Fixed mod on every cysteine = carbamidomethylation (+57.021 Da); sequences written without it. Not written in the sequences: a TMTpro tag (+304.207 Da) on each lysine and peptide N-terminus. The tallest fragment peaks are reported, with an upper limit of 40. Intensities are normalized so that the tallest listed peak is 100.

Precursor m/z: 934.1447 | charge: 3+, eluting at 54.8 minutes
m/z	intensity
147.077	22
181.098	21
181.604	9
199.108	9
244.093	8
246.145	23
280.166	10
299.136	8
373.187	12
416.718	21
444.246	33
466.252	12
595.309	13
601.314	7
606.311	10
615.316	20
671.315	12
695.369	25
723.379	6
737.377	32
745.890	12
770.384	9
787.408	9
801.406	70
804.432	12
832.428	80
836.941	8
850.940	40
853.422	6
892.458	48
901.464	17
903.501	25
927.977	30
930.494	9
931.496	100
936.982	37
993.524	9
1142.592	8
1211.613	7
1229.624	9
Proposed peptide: FGGEHVPNSPFQVTALAGDQPTVQ (near certain, 99%)
Elemental formula: C119[13C]7H191N31[15N]2O39 | Calculated monoisotopic mass: 2799.4152 Da | Precursor error: -1.1 ppm | From protein: Filamin-A (Flna, Q8BTM8) | Residues: 1726-1749
Labelled peaks:
  147.077 y1
  181.098 internal PT-18
  199.108 internal PT
  244.093 internal DQ
  246.145 y2
  299.136 internal PNS
  373.187 internal PFQ
  416.718 b5^2
  444.246 y4
  466.252 b6^2
  606.311 b9-18^2
  615.316 b9^2
  671.315 internal PNSPFQ
  695.369 b4
  737.377 b11^2
  801.406 b12^2
  804.432 a5
  832.428 b5
  850.940 b13^2
  892.458 b14-18^2
  901.464 b14^2
  903.501 a6
  927.977 b15-18^2
  931.496 b6
  936.982 b15^2
  993.524 b16^2
  1142.592 b8
  1211.613 b9-18
  1229.624 b9

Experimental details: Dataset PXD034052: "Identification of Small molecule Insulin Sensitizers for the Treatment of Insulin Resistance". Sample origin: Mus musculus. Recorded for this sample: multiplex: pooled TMTpro-16plex channels of mixed experimental conditions. Proteins were proteolysed with trypsin. Setup: Orbitrap Eclipse, HCD.